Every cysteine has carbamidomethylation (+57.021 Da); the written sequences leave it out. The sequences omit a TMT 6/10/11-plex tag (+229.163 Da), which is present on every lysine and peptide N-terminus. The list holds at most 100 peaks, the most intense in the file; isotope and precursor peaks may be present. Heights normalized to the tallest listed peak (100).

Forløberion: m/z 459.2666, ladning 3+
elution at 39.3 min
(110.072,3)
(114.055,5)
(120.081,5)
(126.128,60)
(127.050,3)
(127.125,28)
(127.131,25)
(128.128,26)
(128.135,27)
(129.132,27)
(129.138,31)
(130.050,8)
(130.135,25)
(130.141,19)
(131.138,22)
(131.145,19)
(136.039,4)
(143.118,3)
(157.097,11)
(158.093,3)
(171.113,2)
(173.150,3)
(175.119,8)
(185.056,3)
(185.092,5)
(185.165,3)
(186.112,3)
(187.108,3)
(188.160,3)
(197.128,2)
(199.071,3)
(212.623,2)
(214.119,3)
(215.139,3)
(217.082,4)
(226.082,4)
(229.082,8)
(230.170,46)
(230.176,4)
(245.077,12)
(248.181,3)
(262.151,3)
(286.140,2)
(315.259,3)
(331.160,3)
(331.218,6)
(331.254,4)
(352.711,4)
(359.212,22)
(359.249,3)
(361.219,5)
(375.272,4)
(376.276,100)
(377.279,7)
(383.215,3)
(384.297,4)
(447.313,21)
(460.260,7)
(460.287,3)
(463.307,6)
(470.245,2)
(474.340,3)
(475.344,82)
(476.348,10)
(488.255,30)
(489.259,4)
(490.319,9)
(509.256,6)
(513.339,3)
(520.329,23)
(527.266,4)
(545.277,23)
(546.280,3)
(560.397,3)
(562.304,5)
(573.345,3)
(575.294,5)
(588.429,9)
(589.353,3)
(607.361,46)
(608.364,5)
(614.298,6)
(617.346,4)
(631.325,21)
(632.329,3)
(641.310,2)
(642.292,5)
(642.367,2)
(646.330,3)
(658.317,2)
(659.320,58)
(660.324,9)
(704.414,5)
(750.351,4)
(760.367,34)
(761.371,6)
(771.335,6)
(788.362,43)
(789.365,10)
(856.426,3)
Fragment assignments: 376.276 -> y1, 475.344 -> y2, 588.429 -> y3, 359.212 -> b1, 488.255 -> b2, 545.277 -> b3, 659.320 -> b4, 788.362 -> b5, 359.249 -> y1-NH3, 470.245 -> b2-H2O, 527.266 -> b3-H2O, 641.310 -> b4-H2O, 642.292 -> b4-NH3, 771.335 -> b5-NH3, 331.218 -> a1, 631.325 -> a4, 760.367 -> a5, 230.170 -> cleaved tag, 126.128 -> reporter, 127.125 -> reporter, 127.131 -> reporter, 128.128 -> reporter, 128.135 -> reporter, 129.132 -> reporter, 129.138 -> reporter, 130.135 -> reporter, 130.141 -> reporter, 131.138 -> reporter, 131.145 -> reporter, 377.279 -> y1 13C, 476.348 -> y2 13C, 489.259 -> b2 13C, 546.280 -> b3 13C, 632.329 -> a4 13C, 660.324 -> b4 13C, 761.371 -> a5 13C, 789.365 -> b5 13C
Candidate peptides:
#1 EEGNELVK, probability 0.99
Modifications: only the fixed ones; Elemental formula: C54[13C]8H104N12[15N]2O20; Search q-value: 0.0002; Precursor neutral mass: 1374.778 Da; Residues the ladder does not order: none

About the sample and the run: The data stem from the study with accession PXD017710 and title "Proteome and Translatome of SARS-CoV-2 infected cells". This sample is of Homo sapiens origin. The sample: run type: fraction series; material: cells; fraction: 1. The peptides result from digestion with trypsin. Instrument = Q Exactive HF; fragmentation = HCD.